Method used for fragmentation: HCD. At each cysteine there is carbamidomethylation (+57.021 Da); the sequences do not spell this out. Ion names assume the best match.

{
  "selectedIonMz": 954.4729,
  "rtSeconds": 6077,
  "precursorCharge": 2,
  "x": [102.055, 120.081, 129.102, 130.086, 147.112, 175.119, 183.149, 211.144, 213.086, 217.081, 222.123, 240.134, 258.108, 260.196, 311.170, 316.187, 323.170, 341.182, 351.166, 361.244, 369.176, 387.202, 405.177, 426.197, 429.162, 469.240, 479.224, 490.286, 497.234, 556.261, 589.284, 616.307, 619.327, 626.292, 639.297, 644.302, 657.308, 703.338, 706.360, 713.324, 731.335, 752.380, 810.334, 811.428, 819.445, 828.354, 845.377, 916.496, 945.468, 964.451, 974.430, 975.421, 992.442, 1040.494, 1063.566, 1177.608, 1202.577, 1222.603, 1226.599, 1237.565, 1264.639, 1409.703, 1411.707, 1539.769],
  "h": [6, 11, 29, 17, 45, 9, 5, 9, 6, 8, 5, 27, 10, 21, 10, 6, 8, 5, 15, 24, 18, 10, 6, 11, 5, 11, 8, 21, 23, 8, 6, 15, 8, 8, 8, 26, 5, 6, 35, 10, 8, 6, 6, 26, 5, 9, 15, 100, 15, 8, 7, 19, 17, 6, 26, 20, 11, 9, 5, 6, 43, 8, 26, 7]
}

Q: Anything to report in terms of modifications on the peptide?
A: Modified: yes (cyclisation to pyroglutamate on the N-terminus).

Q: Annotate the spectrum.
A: y1 147.112 | y2 260.196 | y3 361.244 | y4 490.286 | y5 619.327 | y6 706.360 | y7 819.445 | y8 916.496 | y9 1063.566 | y10 1177.608 | y11 1264.639 | y12 1411.707 | y14 1539.769 | b2 240.134 | b3 369.176 | b4 426.197 | b5 497.234 | b6 644.302 | b7 731.335 | b8 845.377 | b9 992.442 | b11 1202.577 | y1-H2O 129.102 | y1-NH3 130.086 | b2-H2O 222.123 | b3-H2O 351.166 | b5-H2O 479.224 | b6-H2O 626.292 | b7-H2O 713.324 | b8-NH3 828.354 | b9-H2O 974.430 | b9-NH3 975.421 | a3 341.182 | a5 469.240 | a6 616.307 | a7 703.338 | a9 964.451 | parent-H2O^2 945.468 | internal PI-CO 183.149 | internal PI 211.144 | internal SE 217.081 | internal EGA 258.108 | internal EGAF 405.177 | internal PISEE 556.261 | internal PISEET 657.308 | immonium E 102.055 | immonium F 120.081

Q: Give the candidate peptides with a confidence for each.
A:
* [Gln->pyro-Glu]-QKEGAFSNFPISEETIK (confidence 99%)